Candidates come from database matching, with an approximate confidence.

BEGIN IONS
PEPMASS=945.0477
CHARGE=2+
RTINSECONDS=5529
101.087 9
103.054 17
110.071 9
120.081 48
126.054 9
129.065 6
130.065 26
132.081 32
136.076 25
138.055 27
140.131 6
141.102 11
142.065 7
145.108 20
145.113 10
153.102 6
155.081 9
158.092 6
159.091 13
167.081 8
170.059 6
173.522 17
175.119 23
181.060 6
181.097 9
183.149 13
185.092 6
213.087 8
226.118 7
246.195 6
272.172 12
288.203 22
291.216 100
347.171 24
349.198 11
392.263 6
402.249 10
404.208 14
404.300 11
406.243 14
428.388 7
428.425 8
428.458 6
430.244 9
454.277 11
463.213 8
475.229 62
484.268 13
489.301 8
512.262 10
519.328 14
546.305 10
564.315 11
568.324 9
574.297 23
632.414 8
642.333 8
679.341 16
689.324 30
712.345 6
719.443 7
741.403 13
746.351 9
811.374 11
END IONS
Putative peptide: (itraq4)-SDQVN(deam)GVLVLSLLDK(itraq4)
Conf.: firm, 99%
Alternatives: none found
Mods: an iTRAQ 4-plex tag on the N-terminus, deamidation on N5 and an iTRAQ 4-plex tag on K15
Chemical formula: C78[13C]6H145N19[15N]2O27
Calculated mass: 1888.0761 Da
Error: +2.5 ppm
Matched intensity: 32%
Source protein: Caveolae-associated protein 1 (CAVIN1, Q6NZI2)
Position in protein: 46-60
Organism: Homo sapiens
Precursor neutral mass: 1888.081 Da
Order not shown by the fragments: S1-D2, V7-L10
Assignments:
291.216 → y1
347.171 → b2
406.243 → y2
475.229 → b3
519.328 → y3
546.305 → a4
574.297 → b4
632.414 → y4
689.324 → b5
719.443 → y5
746.351 → b6

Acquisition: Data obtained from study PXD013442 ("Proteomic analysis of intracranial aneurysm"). Biological source: Homo sapiens. Experimental condition: material: brain vessel tissue; groups in itraq mix: control and three intracranial aneurysm subgroups (pooled). enzyme=trypsin. Instrument: LTQ Orbitrap, HCD.